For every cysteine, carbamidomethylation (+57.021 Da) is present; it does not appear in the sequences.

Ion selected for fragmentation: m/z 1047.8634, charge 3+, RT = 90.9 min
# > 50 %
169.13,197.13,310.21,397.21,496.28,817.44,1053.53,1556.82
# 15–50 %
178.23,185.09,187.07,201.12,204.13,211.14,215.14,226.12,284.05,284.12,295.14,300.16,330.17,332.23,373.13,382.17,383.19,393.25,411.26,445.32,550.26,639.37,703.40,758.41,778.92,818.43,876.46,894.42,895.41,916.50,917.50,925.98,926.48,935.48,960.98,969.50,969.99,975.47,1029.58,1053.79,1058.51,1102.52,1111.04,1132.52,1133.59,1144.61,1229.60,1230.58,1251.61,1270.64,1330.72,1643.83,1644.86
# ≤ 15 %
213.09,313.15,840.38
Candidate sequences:
#1 ADLPVITIDPASPQS[+79.9663]PESVDLVNEELKGK, low
#2 ADLPVITIDPAS[+79.9663]PQSPESVDLVNEELKGK, low
The site of the modification is ambiguous.
From protein: Sodium/hydrogen exchanger 1 (Slc9a1, Q61165)
What each peak is under the best match: 187.07 -> b2, 204.13 -> y2, 284.12 -> internal-DPA, 300.16 -> b3, 310.21 -> internal-LPV, 330.17 -> internal-TID, 332.23 -> y3, 373.13 -> internal-NEE, 397.21 -> b4, 411.26 -> internal-PVIT, 445.32 -> y4, 496.28 -> b5, 639.37 -> internal-PVITID, 703.40 -> y6, 778.92 -> y14^2, 817.44 -> y7, 916.50 -> y8, 917.50 -> y8 13C, 925.98 -> y17-H3PO4^2, 926.48 -> y17-H3PO4^2 13C, 969.50 -> y18-H3PO4^2, 1029.58 -> y9, 1053.53 -> y20-H3PO4^2, 1102.52 -> y20^2, 1111.04 -> y21-H3PO4^2, 1144.61 -> y10, 1330.72 -> y12, 1556.82 -> y14

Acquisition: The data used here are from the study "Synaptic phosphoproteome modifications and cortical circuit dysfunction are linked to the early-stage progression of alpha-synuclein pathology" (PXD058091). Sample: Mus musculus. Sample conditions: strain: C57; material: sensorimotor cortex homogenate; treatment: monomeric alpha-synuclein (control); time: 3 months post-injection; extract: phosphopeptide enrichment (PolyMAC). Proteins were cut into peptides with trypsin. Fragmentation: HCD; instrument: Orbitrap Fusion Lumos.